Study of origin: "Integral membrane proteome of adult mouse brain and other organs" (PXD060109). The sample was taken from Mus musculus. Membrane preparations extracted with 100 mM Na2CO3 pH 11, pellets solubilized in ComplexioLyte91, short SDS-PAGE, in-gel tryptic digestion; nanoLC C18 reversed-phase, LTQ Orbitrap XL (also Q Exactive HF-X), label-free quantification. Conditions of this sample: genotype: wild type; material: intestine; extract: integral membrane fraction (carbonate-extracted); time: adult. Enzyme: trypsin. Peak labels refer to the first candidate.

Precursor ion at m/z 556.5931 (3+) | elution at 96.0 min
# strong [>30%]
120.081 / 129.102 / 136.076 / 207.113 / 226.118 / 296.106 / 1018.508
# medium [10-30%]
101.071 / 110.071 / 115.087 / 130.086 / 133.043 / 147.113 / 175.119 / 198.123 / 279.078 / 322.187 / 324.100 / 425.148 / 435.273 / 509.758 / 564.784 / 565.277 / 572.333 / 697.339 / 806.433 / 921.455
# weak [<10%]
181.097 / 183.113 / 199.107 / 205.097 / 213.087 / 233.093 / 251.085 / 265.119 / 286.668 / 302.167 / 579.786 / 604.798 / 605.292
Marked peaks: {"1018.508": "y8", "296.106": "a2", "226.118": "int. PQ", "136.076": "imm. Y", "120.081": "imm. F", "565.277": "y9-17(2+)", "806.433": "y6", "425.148": "b3", "110.071": "imm. H", "324.100": "b2", "509.758": "y8(2+)", "101.071": "imm. Q", "175.119": "y1", "435.273": "y3", "198.123": "int. PQ-28", "133.043": "a1", "322.187": "y2", "572.333": "y4", "564.784": "y9-18(2+)", "921.455": "y7", "213.087": "int. PD", "181.097": "int. TP-18", "265.119": "int. YT", "199.107": "int. TP", "286.668": "y4(2+)"}
Best match: C(+57.02)YTPQPDSFHIFR
Confidence: firm
Close rivals: -
PTMs: carbamidomethylation on C1 | Elemental formula: C76H106N20O21S | Calculated monoisotopic mass: 1666.7562 Da | Backbone bonds with an ion: 9 of 12 | Taxon: Mus musculus | Precursor neutral mass: 1666.757 Da